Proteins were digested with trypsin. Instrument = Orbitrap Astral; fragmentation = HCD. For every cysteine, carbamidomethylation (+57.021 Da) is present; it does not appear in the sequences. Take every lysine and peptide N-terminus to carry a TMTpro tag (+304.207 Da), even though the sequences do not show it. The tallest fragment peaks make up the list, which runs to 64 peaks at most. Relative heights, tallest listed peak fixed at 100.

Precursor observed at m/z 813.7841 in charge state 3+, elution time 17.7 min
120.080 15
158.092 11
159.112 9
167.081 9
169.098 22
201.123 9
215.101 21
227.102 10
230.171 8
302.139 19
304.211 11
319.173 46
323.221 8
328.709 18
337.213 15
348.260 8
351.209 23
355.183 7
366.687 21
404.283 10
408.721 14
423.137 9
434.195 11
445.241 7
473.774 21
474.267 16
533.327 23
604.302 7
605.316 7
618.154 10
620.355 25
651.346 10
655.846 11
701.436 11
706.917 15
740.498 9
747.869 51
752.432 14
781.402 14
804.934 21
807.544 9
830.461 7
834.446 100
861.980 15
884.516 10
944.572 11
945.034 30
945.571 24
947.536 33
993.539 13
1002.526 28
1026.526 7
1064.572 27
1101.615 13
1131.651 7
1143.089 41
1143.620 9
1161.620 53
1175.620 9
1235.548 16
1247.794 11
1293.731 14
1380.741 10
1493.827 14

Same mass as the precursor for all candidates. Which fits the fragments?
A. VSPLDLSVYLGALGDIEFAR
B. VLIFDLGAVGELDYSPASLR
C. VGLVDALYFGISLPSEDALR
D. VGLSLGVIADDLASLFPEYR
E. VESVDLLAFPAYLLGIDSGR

Best fit: E
Matched b and y ions per candidate: 2 for A, 2 for B, 2 for C, 1 for D and 13 for E.

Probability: 99%
Assignments: y3 (319.173); y4 (434.195); y6 (604.302); y8 (830.461); y9 (993.539); y10 (1064.572); y11 (1161.620); b1 (404.283); b2 (533.327); b3 (620.355); b5 (834.446); b6 (947.536); b8 (1131.651); y1-17 (158.092); y11-18 (1143.620); PAYL internal (445.241); Imm-F (120.080)